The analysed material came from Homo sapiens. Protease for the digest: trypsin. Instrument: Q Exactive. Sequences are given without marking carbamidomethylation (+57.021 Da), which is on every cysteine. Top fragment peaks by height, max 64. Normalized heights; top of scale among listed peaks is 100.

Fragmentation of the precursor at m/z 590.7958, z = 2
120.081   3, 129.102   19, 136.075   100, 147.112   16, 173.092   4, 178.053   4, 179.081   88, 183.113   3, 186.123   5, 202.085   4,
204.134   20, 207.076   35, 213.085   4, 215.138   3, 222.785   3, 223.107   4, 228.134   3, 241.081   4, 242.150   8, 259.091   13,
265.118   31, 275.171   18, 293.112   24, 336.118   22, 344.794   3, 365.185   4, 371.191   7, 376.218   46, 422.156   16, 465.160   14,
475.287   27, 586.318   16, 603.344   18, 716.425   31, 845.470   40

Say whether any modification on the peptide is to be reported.
Yes - carbamylation on the N-terminus.

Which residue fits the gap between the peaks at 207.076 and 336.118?
It works out to 129.042, which fits glutamate (E) (residue mass 129.043).

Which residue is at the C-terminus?
K = lysine.

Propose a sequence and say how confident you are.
{"(carb)-YEELQVTAGK": "85%"}

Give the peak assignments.
y1 +K 147.11
y2 +G 204.13
y3 +A 275.17
y4 +T 376.22
y5 +V 475.29
y6 +Q 603.34
y7 +L 716.43
y8 +E 845.47
b1 +(carb)-Y 207.08
b2 +E 336.12
b3 +E 465.16
y1-H2O 129.10
y2-H2O 186.12
y6-NH3 586.32
a1 179.08
internal TA 173.09
internal QV 228.13
internal EE-H2O 241.08
internal LQ 242.15
internal EE 259.09
internal ELQ 371.19
immonium Y 136.08

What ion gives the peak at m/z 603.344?
The peak at m/z 603.344 is the ion y6, which here means the last 6 residues (QVTAGK), charge 1+.

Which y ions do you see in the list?
y1, y2, y3, y4, y5, y6, y7 and y8.

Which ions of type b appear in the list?
b1, b2 and b3.

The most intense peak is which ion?
Assignment for m/z 136.075: immonium Y, i.e. the immonium ion of tyrosine.